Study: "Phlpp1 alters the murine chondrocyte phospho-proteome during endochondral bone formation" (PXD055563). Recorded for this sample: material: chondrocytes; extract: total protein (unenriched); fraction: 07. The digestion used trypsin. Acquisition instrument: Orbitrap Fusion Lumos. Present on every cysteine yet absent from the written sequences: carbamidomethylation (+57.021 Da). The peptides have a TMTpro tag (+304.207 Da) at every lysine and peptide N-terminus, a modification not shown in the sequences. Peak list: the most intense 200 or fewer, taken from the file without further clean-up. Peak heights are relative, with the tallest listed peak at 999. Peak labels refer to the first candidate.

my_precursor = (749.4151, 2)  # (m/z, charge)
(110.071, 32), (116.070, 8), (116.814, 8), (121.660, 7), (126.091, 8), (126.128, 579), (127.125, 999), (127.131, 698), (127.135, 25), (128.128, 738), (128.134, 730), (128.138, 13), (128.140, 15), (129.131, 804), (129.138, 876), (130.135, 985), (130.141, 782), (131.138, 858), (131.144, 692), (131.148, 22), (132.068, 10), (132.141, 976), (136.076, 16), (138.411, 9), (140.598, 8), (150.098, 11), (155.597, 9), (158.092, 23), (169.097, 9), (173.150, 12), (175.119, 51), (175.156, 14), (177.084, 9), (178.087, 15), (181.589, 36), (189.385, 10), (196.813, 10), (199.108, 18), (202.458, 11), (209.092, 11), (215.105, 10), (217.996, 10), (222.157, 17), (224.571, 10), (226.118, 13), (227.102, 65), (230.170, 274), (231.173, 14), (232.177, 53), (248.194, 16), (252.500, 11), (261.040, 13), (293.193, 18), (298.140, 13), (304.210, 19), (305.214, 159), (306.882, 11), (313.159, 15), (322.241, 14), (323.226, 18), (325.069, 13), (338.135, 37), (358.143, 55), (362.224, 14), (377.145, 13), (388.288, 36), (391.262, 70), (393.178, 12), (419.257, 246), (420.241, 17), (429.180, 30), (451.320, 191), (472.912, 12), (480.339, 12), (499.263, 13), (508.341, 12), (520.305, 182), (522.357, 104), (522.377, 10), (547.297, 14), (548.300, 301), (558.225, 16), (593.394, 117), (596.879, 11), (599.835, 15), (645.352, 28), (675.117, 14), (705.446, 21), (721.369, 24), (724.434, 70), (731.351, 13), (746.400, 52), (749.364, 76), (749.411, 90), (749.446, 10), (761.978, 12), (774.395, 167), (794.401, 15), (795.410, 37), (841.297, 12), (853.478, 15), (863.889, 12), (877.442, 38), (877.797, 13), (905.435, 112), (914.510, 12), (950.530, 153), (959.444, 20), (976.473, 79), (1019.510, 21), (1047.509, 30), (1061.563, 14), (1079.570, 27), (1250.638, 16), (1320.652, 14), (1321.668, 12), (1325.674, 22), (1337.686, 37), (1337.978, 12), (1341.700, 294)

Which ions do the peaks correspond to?
451.320 -> y_1 | 522.357 -> y_2 | 593.394 -> y_3 | 724.434 -> y_4 | 853.478 -> y_5 | 950.530 -> y_6 | 1079.570 -> y_7 | 419.257 -> b_1 | 548.300 -> b_2 | 645.352 -> b_3 | 774.395 -> b_4 | 905.435 -> b_5 | 976.473 -> b_6 | 1047.509 -> b_7 | 1061.563 -> y_7-H2O | 959.444 -> b_6-NH3 | 391.262 -> a_1 | 520.305 -> a_2 | 746.400 -> a_4 | 877.442 -> a_5 | 1019.510 -> a_7 | 749.411 -> prec²⁺ | 199.108 -> int EP-CO | 209.092 -> int EP-H2O | 227.102 -> int EP | 358.143 -> int PEM | 429.180 -> int PEMA | 305.214 -> cleaved tag | 126.128 -> tag reporter | 127.125 -> tag reporter | 127.131 -> tag reporter | 127.135 -> tag reporter | 128.128 -> tag reporter | 128.134 -> tag reporter | 128.138 -> tag reporter | 128.140 -> tag reporter | 129.131 -> tag reporter | 129.138 -> tag reporter | 130.135 -> tag reporter | 130.141 -> tag reporter | 131.138 -> tag reporter | 131.144 -> tag reporter | 131.148 -> tag reporter | 132.141 -> tag reporter

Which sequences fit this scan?
NEPEMAAK, probability 99%

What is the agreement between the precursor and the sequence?
The calculated value is m/z 749.4150, and the resulting error is +0.2 ppm.

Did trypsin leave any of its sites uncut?
Zero.